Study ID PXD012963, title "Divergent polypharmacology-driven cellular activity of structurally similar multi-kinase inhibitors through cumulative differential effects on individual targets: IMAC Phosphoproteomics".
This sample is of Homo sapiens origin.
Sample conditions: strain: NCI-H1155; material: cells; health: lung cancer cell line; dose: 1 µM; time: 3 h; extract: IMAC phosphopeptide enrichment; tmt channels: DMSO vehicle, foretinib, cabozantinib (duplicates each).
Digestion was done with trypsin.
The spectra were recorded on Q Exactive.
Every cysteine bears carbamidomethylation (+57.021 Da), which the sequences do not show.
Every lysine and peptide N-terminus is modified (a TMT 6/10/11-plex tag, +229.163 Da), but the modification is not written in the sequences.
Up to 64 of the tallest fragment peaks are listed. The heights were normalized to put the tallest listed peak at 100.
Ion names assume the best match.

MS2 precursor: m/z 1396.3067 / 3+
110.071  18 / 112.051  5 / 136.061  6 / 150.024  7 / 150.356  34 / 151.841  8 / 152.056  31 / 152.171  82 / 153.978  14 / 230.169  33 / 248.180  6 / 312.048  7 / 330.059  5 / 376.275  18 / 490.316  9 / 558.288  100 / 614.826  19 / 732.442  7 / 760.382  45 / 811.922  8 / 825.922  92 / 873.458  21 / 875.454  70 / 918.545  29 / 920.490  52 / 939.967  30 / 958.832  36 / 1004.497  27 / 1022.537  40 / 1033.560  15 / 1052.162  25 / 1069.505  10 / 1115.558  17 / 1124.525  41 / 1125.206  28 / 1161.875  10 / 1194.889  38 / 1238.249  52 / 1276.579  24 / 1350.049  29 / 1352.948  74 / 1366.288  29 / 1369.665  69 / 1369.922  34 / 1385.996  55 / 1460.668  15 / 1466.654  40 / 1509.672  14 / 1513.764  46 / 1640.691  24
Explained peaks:
760.382 b5+
873.458 b6+ +L
1115.558 b9+ +GNA
1513.764 b13+
825.922 b14++ +H
875.454 b15++ +V
939.967 b16++ +E
1004.497 b17++ +E
1124.525 b19-H2O++
110.071 immonium H
230.169 cleaved tag
Rank 1: MENGVLGNALEGVHVEEEEGEKTEDESLVENNDN
Confidence in the match: 0.60
Not ruled out: anything else [0.40]
Measured neutral mass: 4185.898 Da